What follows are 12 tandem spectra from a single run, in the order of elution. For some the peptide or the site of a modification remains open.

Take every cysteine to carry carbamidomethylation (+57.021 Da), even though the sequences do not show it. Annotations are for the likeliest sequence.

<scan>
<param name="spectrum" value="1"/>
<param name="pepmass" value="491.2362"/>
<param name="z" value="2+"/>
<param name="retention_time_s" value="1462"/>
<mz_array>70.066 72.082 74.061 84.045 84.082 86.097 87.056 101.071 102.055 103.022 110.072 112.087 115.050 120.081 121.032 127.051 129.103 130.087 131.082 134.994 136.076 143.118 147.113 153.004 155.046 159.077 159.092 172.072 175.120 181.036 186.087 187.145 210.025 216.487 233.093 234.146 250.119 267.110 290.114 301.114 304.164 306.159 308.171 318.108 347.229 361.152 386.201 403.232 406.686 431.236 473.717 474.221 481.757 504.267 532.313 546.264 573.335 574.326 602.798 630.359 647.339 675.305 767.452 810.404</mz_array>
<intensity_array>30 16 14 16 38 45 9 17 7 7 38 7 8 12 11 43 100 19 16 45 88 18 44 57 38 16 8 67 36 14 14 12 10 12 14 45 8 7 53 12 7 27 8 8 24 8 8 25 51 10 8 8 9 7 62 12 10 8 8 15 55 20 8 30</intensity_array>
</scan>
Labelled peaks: 84.05 [imm(Q-NH3)] | 84.08 [imm(K-NH3)] | 86.10 [imm(L/I)] | 87.06 [imm(N)] | 101.07 [imm(Q)] | 129.10 [y(1)-H2O] | 130.09 [y(1)-NH3] | 136.08 [imm(Y)] | 147.11 [y(1)] | 155.05 [b(2)-NH3] | 172.07 [b(2)] | 234.15 [y(2)] | 301.11 [int. DGQ] | 318.11 [b(3)-NH3] | 347.23 [y(3)] | 532.31 [y(5)] | 647.34 [y(6)] | 810.40 [y(7)]
Peptide candidates:
1) GNYDGQLSK	99%
Chemical formula: C41H64N12O16
Order taken from the database: G1-N2, G5-Q6

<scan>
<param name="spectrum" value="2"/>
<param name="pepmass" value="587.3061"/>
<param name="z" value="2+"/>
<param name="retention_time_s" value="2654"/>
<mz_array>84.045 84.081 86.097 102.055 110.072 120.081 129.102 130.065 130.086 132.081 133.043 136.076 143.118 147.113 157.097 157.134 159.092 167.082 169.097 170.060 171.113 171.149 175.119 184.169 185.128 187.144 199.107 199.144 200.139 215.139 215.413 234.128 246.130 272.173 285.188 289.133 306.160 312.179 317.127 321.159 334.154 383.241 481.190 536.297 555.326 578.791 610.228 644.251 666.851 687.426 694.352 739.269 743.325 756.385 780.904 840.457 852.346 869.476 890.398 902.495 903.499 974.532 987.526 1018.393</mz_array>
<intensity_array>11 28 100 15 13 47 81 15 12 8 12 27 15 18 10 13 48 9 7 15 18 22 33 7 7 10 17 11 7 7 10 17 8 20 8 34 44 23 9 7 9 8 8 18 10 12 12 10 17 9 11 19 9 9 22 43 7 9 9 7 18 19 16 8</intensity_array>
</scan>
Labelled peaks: 84.05 [imm(E-H2O)] | 84.08 [imm(K-NH3)] | 102.06 [imm(E)] | 110.07 [imm(H)] | 120.08 [imm(F)] | 129.10 [y(1)-H2O] | 130.09 [y(1)-NH3] | 147.11 [y(1)] | 159.09 [imm(W)] | 306.16 [a(2)] | 334.15 [b(2)] | 383.24 [y(3)] | 555.33 [y(5)] | 578.79 [precursor-NH3++] | 840.46 [y(8)] | 987.53 [y(9)]
Peptide candidates:
1) WFGEVATHVK	99%
Chemical formula: C56H80N14O14
Order taken from the database: G3-V5, A6-T7, H8-V9

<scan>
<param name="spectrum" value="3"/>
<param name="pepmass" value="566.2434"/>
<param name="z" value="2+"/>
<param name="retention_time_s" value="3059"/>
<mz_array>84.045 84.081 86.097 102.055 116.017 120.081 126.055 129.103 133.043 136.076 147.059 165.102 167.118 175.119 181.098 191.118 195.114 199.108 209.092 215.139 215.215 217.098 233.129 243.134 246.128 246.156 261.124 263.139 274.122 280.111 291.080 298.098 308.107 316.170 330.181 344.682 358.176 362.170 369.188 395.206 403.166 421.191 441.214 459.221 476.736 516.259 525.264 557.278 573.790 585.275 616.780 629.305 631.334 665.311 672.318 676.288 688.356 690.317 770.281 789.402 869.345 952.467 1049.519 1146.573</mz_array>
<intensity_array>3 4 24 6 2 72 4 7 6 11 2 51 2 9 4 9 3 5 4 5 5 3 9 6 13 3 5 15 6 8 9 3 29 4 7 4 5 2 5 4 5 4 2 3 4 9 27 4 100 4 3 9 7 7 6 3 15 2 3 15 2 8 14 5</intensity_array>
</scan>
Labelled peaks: 84.05 [imm(E-H2O)] | 102.06 [imm(E)] | 120.08 [imm(F)] | 133.04 [a(1)] | 263.14 [y(2)] | 298.10 [b(2)] | 459.22 [y(4)-H2O] | 770.28 [b(6)] | 869.35 [b(7)]
Peptide candidates:
1) CHVEEDVPF	85%
Chemical formula: C49H70N12O17S
Order taken from the database: C1-H2, V3-D6, P8-F9

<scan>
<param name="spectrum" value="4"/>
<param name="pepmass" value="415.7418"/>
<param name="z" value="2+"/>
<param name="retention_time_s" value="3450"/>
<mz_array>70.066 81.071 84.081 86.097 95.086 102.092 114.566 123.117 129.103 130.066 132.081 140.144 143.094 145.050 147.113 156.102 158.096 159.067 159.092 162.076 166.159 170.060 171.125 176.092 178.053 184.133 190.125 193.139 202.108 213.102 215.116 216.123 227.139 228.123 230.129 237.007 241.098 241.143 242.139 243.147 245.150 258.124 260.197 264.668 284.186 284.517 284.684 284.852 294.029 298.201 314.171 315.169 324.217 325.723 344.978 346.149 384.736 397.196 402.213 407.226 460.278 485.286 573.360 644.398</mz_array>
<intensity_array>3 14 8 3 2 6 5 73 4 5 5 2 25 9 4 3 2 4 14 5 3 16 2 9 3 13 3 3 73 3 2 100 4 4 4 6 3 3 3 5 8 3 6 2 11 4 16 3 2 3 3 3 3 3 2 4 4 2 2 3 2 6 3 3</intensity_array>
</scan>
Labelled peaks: 84.08 [imm(K-NH3)] | 86.10 [imm(L/I)] | 129.10 [y(1)-H2O] | 147.11 [y(1)] | 159.09 [imm(W)] | 230.13 [a(2)] | 258.12 [b(2)] | 260.20 [y(2)] | 407.23 [precursor-NH3++] | 460.28 [y(4)] | 573.36 [y(5)] | 644.40 [y(6)]
Peptide candidates:
1) WALAELK	90%
Chemical formula: C40H63N9O10
Order taken from the database: A4-E5

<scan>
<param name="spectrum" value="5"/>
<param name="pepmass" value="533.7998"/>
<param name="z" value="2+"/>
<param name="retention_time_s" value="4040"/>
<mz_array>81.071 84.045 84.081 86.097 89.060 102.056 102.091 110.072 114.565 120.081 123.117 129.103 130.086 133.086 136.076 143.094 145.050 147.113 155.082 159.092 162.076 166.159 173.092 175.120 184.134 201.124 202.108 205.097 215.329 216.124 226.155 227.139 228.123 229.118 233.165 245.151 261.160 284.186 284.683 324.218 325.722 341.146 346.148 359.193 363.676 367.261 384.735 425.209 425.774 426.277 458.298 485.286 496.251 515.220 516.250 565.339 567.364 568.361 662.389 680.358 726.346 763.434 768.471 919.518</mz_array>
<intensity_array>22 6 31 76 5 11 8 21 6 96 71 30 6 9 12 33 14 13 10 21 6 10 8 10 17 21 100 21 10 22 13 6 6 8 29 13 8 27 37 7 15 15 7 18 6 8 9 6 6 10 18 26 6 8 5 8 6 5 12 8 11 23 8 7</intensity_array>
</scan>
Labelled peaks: 84.08 [imm(K-NH3)] | 86.10 [imm(L/I)] | 120.08 [imm(F)] | 129.10 [y(1)-H2O] | 130.09 [y(1)-NH3] | 147.11 [y(1)] | 205.10 [b(2)] | 458.30 [y(4)] | 662.39 [y(6)] | 763.43 [y(7)] | 919.52 [y(9)]
Peptide candidates:
1) FGVTGFPTLK	99%
Chemical formula: C52H79N11O13
Order taken from the database: G5-F6, P7-L9

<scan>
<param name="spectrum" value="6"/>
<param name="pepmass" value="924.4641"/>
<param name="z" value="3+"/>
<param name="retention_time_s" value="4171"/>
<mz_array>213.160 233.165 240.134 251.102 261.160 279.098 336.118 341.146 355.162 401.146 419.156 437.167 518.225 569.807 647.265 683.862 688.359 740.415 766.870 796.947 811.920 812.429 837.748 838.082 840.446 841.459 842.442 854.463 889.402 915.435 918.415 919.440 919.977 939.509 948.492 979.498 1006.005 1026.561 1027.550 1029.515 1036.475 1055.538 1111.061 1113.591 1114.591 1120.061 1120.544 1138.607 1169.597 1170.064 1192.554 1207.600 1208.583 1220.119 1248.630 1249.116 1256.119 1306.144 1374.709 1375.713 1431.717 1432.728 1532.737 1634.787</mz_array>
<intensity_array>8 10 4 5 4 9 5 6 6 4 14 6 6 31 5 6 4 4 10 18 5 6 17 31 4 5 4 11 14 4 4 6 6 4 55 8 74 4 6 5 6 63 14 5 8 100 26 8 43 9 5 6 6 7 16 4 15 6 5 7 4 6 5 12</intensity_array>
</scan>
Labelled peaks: 233.17 [a(2)] | 261.16 [b(2)] | 766.87 [y(14)++] | 837.75 [y(23)+++] | 838.08 [y(23)+++ isotope] | 842.44 [b(8)] | 889.40 [y(8)] | 1029.52 [y(18)++] | 1036.48 [y(9)] | 1170.06 [y(21)-H2O++] | 1192.55 [y(11)] | 1207.60 [y(22)++] | 1256.12 [y(23)++] | 1532.74 [y(14)]
Peptide candidates:
1) IFPGGEIQFLHPKDGVFPETSNEGR	90%
Chemical formula: C126H187N33O38
Order taken from the database: I1-F2, G4-I7, F9-H11, P12-D14, G15-V16, P18-R25

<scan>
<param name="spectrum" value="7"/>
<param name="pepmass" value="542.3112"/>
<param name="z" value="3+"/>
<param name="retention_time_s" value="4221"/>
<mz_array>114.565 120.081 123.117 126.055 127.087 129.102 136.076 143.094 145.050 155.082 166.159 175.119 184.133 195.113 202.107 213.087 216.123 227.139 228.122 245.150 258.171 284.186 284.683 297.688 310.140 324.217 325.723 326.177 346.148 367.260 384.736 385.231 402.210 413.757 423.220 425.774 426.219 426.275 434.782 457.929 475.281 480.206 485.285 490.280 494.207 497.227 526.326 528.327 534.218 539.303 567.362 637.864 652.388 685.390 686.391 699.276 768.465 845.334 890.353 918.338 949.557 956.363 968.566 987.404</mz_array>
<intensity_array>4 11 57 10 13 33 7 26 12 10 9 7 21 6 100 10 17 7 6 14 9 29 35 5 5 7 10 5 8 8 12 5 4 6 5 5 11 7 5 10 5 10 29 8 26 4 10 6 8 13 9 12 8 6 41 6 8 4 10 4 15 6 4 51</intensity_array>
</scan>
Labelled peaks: 129.10 [a(2)] | 175.12 [y(1)] | 426.22 [y(3)] | 457.93 [y(12)+++] | 475.28 [y(8)++] | 490.28 [y(13)+++] | 539.30 [y(4)] | 637.86 [y(11)++] | 652.39 [y(5)] | 686.39 [y(12)++] | 949.56 [y(8)]
Peptide candidates:
1) VGPPPDLPSLLLHNR	99%
Chemical formula: C74H121N21O20
Order taken from the database: V1-G2, P5-L7, P8-L10, H13-N14

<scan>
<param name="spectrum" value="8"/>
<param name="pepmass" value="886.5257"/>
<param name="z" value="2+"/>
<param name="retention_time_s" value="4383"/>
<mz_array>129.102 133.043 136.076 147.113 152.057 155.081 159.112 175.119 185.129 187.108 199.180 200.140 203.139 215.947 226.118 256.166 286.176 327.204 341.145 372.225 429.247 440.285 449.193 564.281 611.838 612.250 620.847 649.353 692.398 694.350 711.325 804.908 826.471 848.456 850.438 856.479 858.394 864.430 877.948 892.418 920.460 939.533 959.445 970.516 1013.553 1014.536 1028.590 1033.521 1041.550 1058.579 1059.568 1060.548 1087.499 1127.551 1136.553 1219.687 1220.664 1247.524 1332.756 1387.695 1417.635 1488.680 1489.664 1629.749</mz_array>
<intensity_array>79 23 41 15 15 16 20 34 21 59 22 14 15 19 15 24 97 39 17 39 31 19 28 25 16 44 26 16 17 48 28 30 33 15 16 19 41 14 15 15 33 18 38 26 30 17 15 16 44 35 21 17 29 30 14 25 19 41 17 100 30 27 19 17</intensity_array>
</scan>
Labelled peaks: 129.10 [y(1)-H2O] | 147.11 [y(1)] | 185.13 [b(2)] | 200.14 [y(2)-H2O] | 256.17 [b(3)] | 327.20 [b(4)] | 372.23 [y(4)] | 440.29 [b(5)] | 1219.69 [y(13)] | 1332.76 [y(14)]
Peptide candidates:
1) LAAAILGGVDGIHIVPGAK	90%
Chemical formula: C81H138N22O22
Order taken from the database: L1-A2, G7-V15, P16-A18

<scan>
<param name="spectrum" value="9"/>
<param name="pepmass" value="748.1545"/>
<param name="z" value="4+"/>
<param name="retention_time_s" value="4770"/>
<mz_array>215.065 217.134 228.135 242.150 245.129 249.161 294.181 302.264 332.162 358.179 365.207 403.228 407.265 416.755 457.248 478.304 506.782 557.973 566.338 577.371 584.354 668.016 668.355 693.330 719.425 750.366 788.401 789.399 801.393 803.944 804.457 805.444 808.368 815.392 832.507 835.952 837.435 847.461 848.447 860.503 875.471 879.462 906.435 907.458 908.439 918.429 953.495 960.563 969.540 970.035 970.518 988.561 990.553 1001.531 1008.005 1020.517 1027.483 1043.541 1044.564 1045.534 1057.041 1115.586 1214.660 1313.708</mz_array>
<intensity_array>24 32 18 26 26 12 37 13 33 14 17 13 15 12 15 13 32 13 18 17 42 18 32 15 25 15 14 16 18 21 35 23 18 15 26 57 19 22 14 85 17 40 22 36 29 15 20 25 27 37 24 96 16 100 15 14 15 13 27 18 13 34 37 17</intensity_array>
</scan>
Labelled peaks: 217.13 [int. PF-CO] | 228.14 [int. NL] | 242.15 [int. LQ] | 245.13 [int. PF] | 294.18 [y(2)] | 332.16 [int. PFS] | 358.18 [int. PM[Oxidation]L] | 365.21 [b(6)-H2O++] | 407.27 [y(3)] | 457.25 [int. PM[Oxidation]LV] | 478.30 [y(4)] | 566.34 [b(5)-H2O] | 577.37 [y(5)] | 584.35 [b(5)] | 668.02 [y(18)+++] | 668.36 [y(18)+++ isotope] | 832.51 [a(7)] | 835.95 [y(15)++] | 860.50 [b(7)] | 879.46 [y(16)++] | 960.56 [a(8)] | 988.56 [b(8)] | 1001.53 [y(18)++] | 1044.56 [y(9)] | 1057.04 [y(19)-NH3++] | 1115.59 [y(10)] | 1214.66 [y(11)] | 1313.71 [y(12)]
Peptide candidates:
1) VRNLTYLQPFSPM[Oxidation]LVVAHTNDVALFK	99%
Chemical formula: C138H217N35O37S
Order taken from the database: V1-T5, Y6-L7, P9-F10, P12-L14, H18-D21, F25-K26

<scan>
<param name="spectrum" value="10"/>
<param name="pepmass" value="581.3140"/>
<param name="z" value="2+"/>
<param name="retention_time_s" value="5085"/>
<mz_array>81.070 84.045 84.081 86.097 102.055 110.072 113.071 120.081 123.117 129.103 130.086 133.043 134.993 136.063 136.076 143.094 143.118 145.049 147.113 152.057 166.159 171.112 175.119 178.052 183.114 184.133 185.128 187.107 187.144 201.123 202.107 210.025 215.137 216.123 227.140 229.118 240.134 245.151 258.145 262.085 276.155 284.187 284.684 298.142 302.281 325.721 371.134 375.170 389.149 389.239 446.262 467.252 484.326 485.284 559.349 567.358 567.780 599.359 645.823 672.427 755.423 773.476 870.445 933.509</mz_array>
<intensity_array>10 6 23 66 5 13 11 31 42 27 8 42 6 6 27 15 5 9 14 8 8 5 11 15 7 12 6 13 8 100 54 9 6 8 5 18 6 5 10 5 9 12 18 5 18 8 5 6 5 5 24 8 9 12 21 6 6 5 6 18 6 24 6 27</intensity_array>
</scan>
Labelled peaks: 84.05 [imm(E-H2O)] | 84.08 [imm(K-NH3)] | 86.10 [imm(L/I)] | 102.06 [imm(E)] | 129.10 [y(1)-H2O] | 130.09 [y(1)-NH3] | 133.04 [imm(C(cam))] | 147.11 [y(1)] | 201.12 [a(2)] | 229.12 [b(2)] | 258.15 [y(2)-H2O] | 276.16 [y(2)] | 371.13 [b(3)-H2O] | 375.17 [int. LCT] | 389.15 [b(3)] | 389.24 [y(3)] | 446.26 [y(4)] | 467.25 [y(8)++] | 559.35 [y(5)] | 672.43 [y(6)] | 773.48 [y(7)] | 933.51 [y(8)]
Peptide candidates:
1) DLCTLLGLEK	99%
Chemical formula: C50H88N12O17S
Order taken from the database: D1-L2

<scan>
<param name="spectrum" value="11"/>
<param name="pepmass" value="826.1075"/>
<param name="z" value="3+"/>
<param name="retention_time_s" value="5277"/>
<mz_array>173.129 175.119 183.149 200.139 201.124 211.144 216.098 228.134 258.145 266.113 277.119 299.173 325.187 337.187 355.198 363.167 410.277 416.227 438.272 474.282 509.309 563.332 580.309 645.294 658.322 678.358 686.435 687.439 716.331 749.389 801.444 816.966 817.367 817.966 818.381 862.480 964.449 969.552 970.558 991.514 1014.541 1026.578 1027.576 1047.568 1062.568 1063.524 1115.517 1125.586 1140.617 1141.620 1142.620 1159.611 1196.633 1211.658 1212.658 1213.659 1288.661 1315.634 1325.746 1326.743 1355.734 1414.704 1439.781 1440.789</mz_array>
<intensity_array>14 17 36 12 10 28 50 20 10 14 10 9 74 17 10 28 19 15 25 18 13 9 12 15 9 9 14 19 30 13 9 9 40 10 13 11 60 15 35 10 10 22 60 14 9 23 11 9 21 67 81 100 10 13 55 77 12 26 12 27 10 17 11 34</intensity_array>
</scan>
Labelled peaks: 200.14 [y(2)-H2O] | 201.12 [y(2)-NH3] | 266.11 [b(3)-H2O] | 678.36 [y(12)++] | 1014.54 [y(9)] | 1047.57 [y(19)++] | 1355.73 [y(12)]
Peptide candidates:
1) EGPVPETIANIDLINVHELGFAK	60%

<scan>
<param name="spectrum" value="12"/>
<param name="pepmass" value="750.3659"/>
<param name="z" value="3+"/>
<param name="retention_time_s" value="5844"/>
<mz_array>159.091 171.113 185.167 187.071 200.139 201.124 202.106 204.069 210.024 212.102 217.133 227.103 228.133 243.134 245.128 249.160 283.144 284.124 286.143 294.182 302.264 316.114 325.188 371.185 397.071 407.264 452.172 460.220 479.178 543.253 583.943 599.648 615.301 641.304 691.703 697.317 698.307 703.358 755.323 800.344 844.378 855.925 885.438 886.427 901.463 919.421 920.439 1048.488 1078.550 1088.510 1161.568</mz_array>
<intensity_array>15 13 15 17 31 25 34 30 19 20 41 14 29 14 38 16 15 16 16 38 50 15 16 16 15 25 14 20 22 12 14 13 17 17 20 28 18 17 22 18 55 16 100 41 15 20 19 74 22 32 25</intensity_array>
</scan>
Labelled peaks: 200.14 [a(2)] | 228.13 [b(2)] | 284.12 [int. EGP] | 294.18 [y(2)] | 316.11 [int. GEE] | 407.26 [y(3)] | 479.18 [int. YGEE] | 697.32 [b(7)] | 703.36 [y(11)++] | 844.38 [b(8)] | 885.44 [y(7)] | 1048.49 [y(8)] | 1088.51 [b(10)] | 1161.57 [y(9)]
Peptide candidates:
1) VQEGPEGFPFLYGEEYIFK	90%
Chemical formula: C109H149N21O31
Order taken from the database: V1-Q2, E3-G7, P9-F10, G13-Y16, F18-K19

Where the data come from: The sample originates from Ectocarpus siliculosus. Sample details: strain: Ec32; material: histones from isolated nuclei; extract: acid-extracted histones, SDS-PAGE gel band, protease digest. Enzyme: trypsin. The spectra come from Q Exactive HF-X, and fragmentation was by HCD.